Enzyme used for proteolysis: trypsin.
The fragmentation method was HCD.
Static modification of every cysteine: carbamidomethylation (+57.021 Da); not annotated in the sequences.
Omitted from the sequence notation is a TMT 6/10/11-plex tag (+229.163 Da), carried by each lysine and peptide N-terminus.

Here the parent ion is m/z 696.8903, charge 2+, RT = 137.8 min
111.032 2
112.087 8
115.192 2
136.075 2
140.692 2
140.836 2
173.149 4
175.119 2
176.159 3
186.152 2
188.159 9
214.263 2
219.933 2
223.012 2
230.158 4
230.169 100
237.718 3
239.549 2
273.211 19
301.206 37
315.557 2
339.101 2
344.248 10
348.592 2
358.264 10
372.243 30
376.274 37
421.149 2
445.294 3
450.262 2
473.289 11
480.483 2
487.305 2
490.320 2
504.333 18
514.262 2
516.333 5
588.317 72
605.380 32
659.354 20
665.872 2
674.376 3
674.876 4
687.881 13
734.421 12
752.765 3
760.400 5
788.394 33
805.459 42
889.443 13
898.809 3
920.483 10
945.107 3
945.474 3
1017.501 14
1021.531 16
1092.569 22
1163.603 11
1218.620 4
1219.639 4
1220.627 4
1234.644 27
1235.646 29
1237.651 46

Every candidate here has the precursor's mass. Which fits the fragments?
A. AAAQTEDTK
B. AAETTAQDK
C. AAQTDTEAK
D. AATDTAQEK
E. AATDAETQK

AATDAETQK (E). Matched b and y ions stand at 6 for A, 6 for B, 6 for C, 11 for D and 16 for E.

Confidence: 0.99
Annotated peaks:
  230.169 cleaved tag
  588.317 b4
  805.459 y5
  301.206 b1
  376.274 y1
  788.394 b6
  605.380 y3
  372.243 b2
  1092.569 y8
  659.354 b5
  273.211 a1
  504.333 y2
  1021.531 y7
  1017.501 b8
  889.443 b7
  687.881 prec-H2O²⁺
  734.421 y4
  473.289 b3
  358.264 y1-H2O
  920.483 y6
  344.248 a2
  760.400 a6
  445.294 a3
  487.305 y2-NH3